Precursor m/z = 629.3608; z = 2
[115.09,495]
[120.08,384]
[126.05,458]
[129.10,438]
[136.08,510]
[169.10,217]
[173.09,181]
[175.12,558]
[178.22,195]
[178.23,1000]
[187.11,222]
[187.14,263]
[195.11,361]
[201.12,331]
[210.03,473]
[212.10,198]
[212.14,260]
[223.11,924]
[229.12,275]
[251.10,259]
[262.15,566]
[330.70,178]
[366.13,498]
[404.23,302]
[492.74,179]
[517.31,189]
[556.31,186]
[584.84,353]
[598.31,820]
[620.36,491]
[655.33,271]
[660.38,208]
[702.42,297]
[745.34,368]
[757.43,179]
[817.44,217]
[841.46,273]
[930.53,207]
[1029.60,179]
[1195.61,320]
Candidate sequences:
* VEVLTLKNDAR (60%)
* another sequence or form (40%)
Neutral mass: 1256.707 Da
Interpreted peaks:
- 175.12: y1 +R
- 817.44: y7
- 930.53: y8 +L
- 1029.60: y9 +V
- 229.12: b2 +VE
- 201.12: a2
- 620.36: prec-H2O(2+)

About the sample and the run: Sample species: Magallana hongkongensis. Method development for extracting proteins from microscopic biominerals, using the larval shells of the Hong Kong oyster. Shell proteins were extracted and analysed by bottom-up proteomics to establish a reproducible workflow. Larval shell proteins resuspended in 8 M urea, reduced with TCEP, alkylated with iodoacetamide, quenched with DTT, trypsin digested, C18 desalted; nanoLC (Ultimate 3000) with Orbitrap Fusion Lumos MS/MS. Sample details: material: larval shell; time: larva. Proteins were digested with trypsin. The peptide ions were fragmented by HCD; the mass spectrometer was Orbitrap Fusion Lumos.